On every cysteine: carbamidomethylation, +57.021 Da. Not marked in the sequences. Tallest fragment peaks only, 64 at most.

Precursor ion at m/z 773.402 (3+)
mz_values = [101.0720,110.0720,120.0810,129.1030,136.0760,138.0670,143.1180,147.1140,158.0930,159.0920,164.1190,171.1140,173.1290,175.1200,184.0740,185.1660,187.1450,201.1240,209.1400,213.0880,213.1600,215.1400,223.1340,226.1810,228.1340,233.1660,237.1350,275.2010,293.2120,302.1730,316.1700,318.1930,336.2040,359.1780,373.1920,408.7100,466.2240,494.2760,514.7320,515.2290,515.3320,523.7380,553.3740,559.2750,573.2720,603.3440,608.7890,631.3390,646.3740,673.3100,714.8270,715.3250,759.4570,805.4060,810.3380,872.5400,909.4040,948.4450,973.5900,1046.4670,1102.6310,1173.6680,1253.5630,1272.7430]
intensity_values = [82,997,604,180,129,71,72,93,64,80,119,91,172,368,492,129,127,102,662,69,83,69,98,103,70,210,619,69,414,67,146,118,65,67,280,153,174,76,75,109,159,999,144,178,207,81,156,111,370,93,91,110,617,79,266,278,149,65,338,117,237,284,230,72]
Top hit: HVVTGHNADDVAETILMNLLR
Match probability: 0.99
Chemical formula: C99H164N30O32S | Explained intensity: 68% | Protein: Cytoplasmic tRNA 2-thiolation protein 1 (NCS6, Q7S629) | Protein positions: 163-183 | Protein's organism: Neurospora crassa | Measured neutral mass: 2317.184 Da | Order taken from the database: H1-V2, T4-G5, N18-L20
Annotation: Imm-H = 110.0720, int VA-CO = 143.1180, y1-NH3 = 158.0930, int VA = 171.1140, int VT-CO = 173.1290, y1 = 175.1200, int TI-CO = 187.1450, int VT = 201.1240, a2 = 209.1400, int TI = 215.1400, int NL = 228.1340, b2 = 237.1350, b6^2 = 316.1700, b3-H2O = 318.1930, b3 = 336.2040, int LMN = 359.1780, b7^2 = 373.1920, b8^2 = 408.7100, b9^2 = 466.2240, b5 = 494.2760, b10-H2O^2 = 514.7320, b10-NH3^2 = 515.2290, y4 = 515.3320, b10^2 = 523.7380, b11^2 = 573.2720, b12^2 = 608.7890, b6 = 631.3390, y5 = 646.3740, b13^2 = 673.3100, b14-H2O^2 = 714.8270, b14-NH3^2 = 715.3250, y6 = 759.4570, y7 = 872.5400, y8 = 973.5900, b10 = 1046.4670, y9 = 1102.6310, y10 = 1173.6680, y11 = 1272.7430

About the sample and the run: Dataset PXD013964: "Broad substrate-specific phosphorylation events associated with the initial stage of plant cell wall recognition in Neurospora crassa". This one is from Neurospora crassa. Experimental condition: strain: FGSC 2489; genotype: wild type; medium: Vogel's salts, pre-grown on 2% sucrose; treatment: D-xylose; dose: 2 mM; time: 2 minute. The digesting enzyme was trypsin. Measured on Q Exactive.